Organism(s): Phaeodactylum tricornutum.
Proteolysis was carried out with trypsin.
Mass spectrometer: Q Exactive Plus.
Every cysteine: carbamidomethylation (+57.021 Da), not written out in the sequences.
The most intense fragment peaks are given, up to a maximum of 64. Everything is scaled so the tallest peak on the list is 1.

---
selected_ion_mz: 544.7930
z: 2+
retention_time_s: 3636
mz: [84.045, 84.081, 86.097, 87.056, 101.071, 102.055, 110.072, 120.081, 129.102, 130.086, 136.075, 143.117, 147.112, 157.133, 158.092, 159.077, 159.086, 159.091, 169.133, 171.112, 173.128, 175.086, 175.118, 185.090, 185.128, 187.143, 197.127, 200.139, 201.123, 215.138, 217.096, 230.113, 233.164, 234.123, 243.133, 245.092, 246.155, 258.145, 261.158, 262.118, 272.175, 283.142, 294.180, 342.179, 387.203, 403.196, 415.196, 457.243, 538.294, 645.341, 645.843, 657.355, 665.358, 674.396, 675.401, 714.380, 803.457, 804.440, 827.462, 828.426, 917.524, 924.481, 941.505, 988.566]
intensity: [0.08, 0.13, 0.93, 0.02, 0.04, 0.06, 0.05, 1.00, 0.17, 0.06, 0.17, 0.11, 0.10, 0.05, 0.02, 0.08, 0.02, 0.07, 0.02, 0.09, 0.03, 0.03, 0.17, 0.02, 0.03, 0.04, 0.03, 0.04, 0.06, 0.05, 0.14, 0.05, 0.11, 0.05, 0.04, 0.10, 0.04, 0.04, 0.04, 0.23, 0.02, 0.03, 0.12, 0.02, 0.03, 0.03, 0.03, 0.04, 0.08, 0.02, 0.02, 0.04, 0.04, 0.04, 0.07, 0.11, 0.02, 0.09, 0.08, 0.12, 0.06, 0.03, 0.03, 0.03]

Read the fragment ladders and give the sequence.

Precursor record: m/z 544.7930 | charge 2+ | neutral mass 1087.571 Da.

y series (read from the C-terminus; start 19.018, water plus a proton):
y1 147.112: +128.094 = K
y2 294.180: +147.068 = F
y3 457.243: +163.063 = Y
y5 657.355: +200.112 = a gap (could be L/I + S, or T + V, in either order)
y6 714.380: +57.025 = G
y7 827.462: +113.082 = L/I
y8 941.505: +114.043 = N
MH+ minus the last y ion: 147.07 = F

Sequence with mass gaps: FNLG[200.112]YFK. I and L are not distinguished.

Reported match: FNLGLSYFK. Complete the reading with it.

- LS: calculated 200.116, observed 200.112
Whole peptide: calculated 1087.570 Da, measured 1087.571.

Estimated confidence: confident
Fragment annotation:
120.081 → imm(F)
86.097 → imm(L/I)
262.118 → b2
136.075 → imm(Y)
129.102 → y1-H2O
84.081 → imm(K-NH3)
294.180 → y2
143.117 → internal LG-CO
714.380 → y6
147.112 → y1
245.092 → b2-NH3
171.112 → internal LG
827.462 → y7
201.123 → internal LS
130.086 → y1-NH3
234.123 → a2
258.145 → internal GLS
657.355 → y5
457.243 → y3
924.481 → y8-NH3
173.128 → internal LS-CO
415.196 → b4-NH3
941.505 → y8
87.056 → imm(N)